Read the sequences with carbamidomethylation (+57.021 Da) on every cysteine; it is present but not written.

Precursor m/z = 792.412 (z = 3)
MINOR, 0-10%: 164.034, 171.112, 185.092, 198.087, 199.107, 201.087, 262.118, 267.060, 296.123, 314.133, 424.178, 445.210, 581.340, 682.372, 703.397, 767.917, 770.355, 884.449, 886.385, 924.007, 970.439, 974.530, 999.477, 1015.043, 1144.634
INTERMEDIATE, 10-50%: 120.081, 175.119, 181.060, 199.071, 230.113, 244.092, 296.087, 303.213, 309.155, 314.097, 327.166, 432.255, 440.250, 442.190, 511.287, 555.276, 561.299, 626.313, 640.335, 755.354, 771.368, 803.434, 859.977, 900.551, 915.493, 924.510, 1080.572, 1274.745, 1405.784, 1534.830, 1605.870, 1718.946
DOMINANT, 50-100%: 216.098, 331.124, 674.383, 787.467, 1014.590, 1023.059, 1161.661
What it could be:
1) SQDPTQLAEMIFNLLLEEKR | very high, 99%
Mods: none; Calculated monoisotopic mass: 2374.2202 Da; Share of listed intensity explained: 85%; Bonds covered: 18 of 19; From protein: Signal transducer and activator of transcription 2 (STAT2, P52630); Residues: 98-117; Precursor neutral mass: 2374.214 Da
Fragment ions: 120.081 (immonium F), 171.112 (internal-PT-CO), 175.119 (y1), 198.087 (b2-H2O), 199.071 (b2-NH3), 199.107 (internal-PT), 201.087 (internal-AE), 216.098 (b2), 230.113 (internal-TQ), 244.092 (internal-QD), 262.118 (internal-FN), 296.123 (internal-DPT-H2O), 303.213 (y2), 309.155 (internal-PTQ-H2O), 314.097 (b3-NH3), 314.133 (internal-DPT), 327.166 (internal-PTQ), 331.124 (b3), 432.255 (y3), 440.250 (internal-PTQL), 442.190 (internal-QDPT), 445.210 (internal-LAEM), 511.287 (internal-PTQLA), 561.299 (y4), 581.340 (y9 2+), 674.383 (y5), 682.372 (y17 3+), 703.397 (y11 2+), 767.917 (y12 2+), 787.467 (y6), 803.434 (y13 2+), 859.977 (y14 2+), 900.551 (y7), 915.493 (y15-NH3 2+), 924.007 (y15 2+), 924.510 (y15 2+ 13C), 970.439 (b9), 974.530 (y16 2+), 1014.590 (y8), 1023.059 (y17 2+), 1080.572 (y18 2+), 1144.634 (y9-NH3), 1161.661 (y9), 1274.745 (y10), 1405.784 (y11), 1534.830 (y12), 1605.870 (y13), 1718.946 (y14)

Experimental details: Sample source (organism): Homo sapiens. Which fragmentation method? HCD.